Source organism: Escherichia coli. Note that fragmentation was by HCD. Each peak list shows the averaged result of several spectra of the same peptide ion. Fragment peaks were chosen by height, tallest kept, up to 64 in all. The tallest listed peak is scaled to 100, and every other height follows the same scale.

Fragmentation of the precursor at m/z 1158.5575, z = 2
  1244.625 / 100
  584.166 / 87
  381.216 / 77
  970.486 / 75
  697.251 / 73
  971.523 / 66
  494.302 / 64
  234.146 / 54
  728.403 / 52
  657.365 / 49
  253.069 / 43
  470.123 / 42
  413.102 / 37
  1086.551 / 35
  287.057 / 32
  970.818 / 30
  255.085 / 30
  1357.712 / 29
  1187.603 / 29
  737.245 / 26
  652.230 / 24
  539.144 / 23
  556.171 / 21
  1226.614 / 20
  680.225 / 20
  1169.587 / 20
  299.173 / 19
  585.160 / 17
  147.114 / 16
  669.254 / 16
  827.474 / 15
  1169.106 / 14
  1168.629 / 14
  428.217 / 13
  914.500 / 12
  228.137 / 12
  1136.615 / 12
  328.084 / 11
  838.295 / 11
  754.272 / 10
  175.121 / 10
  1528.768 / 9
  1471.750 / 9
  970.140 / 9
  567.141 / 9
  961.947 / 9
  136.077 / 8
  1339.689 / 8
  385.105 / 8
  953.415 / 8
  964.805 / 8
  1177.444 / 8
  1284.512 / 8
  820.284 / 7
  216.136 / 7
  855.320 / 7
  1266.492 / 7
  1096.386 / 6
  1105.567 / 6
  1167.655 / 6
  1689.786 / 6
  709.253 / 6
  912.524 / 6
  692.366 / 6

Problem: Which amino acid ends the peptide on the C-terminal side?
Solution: Lysine, written K.

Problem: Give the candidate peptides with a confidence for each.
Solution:
#1 HAFSKC[+57.0215]GGNLGTDGSVAYLFSK, 0.99

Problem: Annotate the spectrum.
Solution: imm Y 136.077; y1 147.114; y2-H2O 216.136; int NL 228.137; y2 234.146; y3 381.216; y4 494.302; y5 657.365; y6 728.403; y7 827.474; y8 914.500; y9 971.523; y10 1086.551; y11-H2O 1169.587; y11 1187.603; y12-H2O 1226.614; y12 1244.625; y13-H2O 1339.689; y13 1357.712; y14 1471.750; y15 1528.768

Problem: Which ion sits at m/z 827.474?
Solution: Peak at m/z 827.474, assigned y7: the last 7 residues (VAYLFSK), charge 1+.

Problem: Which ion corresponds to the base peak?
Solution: Assignment for m/z 1244.625: y12, i.e. the last 12 residues (GTDGSVAYLFSK), charge 1+.

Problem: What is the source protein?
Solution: Probable transcriptional regulatory protein YebC (yebC, P0A8A0), residues 115 to 136.